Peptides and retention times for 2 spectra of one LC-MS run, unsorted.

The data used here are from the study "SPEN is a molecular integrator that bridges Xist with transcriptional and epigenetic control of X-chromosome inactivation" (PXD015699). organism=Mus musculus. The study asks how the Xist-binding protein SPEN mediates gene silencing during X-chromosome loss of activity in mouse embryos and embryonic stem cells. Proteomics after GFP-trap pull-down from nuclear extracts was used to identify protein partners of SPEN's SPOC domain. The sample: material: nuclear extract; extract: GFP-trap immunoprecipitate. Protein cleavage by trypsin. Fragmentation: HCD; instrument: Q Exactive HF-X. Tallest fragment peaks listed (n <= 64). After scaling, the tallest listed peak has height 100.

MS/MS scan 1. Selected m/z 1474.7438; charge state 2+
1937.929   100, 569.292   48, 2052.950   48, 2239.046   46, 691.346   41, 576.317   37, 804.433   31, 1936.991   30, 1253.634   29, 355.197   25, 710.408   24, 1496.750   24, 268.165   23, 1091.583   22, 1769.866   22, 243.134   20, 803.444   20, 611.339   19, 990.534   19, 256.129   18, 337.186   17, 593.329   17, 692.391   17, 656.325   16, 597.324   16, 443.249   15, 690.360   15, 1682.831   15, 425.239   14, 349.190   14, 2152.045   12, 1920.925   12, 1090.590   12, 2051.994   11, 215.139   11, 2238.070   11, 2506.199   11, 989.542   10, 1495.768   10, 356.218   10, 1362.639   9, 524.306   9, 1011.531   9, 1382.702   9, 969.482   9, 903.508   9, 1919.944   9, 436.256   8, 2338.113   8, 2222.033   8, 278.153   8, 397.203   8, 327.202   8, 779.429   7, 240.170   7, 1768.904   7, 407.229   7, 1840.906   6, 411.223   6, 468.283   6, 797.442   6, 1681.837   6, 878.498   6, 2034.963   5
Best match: ELLSPAVSVDPASWNQYTSVLN[Deamidated]GGLAMK
Probability correct: 0.98
Annotation: 215.139 [a2], 243.134 [b2], 256.129 [SPA internal], 268.165 [PAV internal], 278.153 [y2], 349.190 [y3], 355.197 [SPAV internal], 356.218 [b3], 425.239 [b4-H2O], 443.249 [b4], 569.292 [PAVSVD internal], 576.317 [y6], 593.329 [b6-H2O], 611.339 [b6], 691.346 [y7], 692.391 [b7-H2O], 710.408 [b7], 779.429 [b8-H2O], 797.442 [b8], 804.433 [y8], 878.498 [b9-H2O], 903.508 [y9], 969.482 [y18(2+)], 990.534 [y10], 1011.531 [b10], 1090.590 [b11-H2O], 1091.583 [y11], 1253.634 [y24(2+)], 1382.702 [y13], 1496.750 [y14], 1682.831 [y15], 1769.866 [y16], 1840.906 [y17], 1919.944 [y18-H2O], 1920.925 [y18-NH3], 1937.929 [y18], 2034.963 [y19-H2O], 2052.950 [y19], 2152.045 [y20], 2222.033 [y21-NH3], 2239.046 [y21], 2338.113 [y22], 2506.199 [y24]
Elution time: 102.3 minutes

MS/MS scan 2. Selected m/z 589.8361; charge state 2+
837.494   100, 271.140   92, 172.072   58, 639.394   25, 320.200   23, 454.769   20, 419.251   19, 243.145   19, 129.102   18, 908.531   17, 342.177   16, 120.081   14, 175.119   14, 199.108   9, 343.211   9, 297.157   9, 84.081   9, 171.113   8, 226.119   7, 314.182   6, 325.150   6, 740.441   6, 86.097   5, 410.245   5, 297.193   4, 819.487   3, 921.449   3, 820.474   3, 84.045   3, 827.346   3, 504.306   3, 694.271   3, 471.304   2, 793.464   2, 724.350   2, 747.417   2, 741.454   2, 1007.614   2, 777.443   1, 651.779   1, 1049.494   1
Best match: GNVAPTPAKPAR
Probability correct: 0.99
Annotation: 84.081 [immonium K-NH3], 171.113 [VA internal], 172.072 [b2], 175.119 [y1], 199.108 [PT internal], 243.145 [a3], 271.140 [b3], 297.193 [PAK internal], 314.182 [a4], 320.200 [y6(2+)], 325.150 [b4-NH3], 342.177 [b4], 343.211 [y3], 410.245 [y8-H2O(2+)], 419.251 [y8(2+)], 454.769 [y9(2+)], 471.304 [y4], 504.306 [y10(2+)], 639.394 [y6], 740.441 [y7], 819.487 [y8-H2O], 820.474 [y8-NH3], 837.494 [y8], 908.531 [y9]
Elution time: 26.6 minutes